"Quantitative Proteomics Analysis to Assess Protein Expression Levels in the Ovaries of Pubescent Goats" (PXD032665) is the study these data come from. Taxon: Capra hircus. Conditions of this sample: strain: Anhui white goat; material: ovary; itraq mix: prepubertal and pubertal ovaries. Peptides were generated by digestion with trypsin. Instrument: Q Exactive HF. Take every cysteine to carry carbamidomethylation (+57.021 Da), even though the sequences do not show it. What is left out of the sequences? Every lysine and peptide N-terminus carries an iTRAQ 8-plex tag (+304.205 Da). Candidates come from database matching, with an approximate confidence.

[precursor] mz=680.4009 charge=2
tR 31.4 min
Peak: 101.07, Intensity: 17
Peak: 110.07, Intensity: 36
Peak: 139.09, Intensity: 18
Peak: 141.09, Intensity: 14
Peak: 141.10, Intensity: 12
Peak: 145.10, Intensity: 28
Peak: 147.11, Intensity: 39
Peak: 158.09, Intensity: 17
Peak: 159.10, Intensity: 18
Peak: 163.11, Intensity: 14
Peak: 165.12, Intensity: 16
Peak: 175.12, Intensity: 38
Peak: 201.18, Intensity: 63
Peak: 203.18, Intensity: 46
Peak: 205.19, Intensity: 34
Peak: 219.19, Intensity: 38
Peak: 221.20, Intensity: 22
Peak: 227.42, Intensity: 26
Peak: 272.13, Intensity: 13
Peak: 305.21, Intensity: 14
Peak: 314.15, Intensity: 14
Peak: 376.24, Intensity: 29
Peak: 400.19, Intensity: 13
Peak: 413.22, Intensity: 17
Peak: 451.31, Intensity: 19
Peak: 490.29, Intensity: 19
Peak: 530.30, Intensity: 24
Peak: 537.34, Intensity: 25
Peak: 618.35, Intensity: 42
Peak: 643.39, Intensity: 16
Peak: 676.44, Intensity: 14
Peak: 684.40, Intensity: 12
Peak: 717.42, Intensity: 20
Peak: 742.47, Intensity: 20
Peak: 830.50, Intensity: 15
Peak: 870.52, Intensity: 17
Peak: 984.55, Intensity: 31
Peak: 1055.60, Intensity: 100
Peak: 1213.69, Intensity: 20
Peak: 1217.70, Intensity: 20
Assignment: ANQVLLQNR, probability 0.99
Mods: only the fixed ones | Calculated monoisotopic mass: 1358.7937 Da | Backbone bonds with an ion: 6 of 8
Explained peaks:
ion	m/z
y1	175.12
y4	530.30
y5	643.39
y6	742.47
y7	870.52
y8	984.55
b1	376.24
b2	490.29
b3	618.35
b4	717.42
b5	830.50
y1-NH3	158.09
y2-NH3	272.13
y3-NH3	400.19
Imm-Q	101.07
tag ion	305.21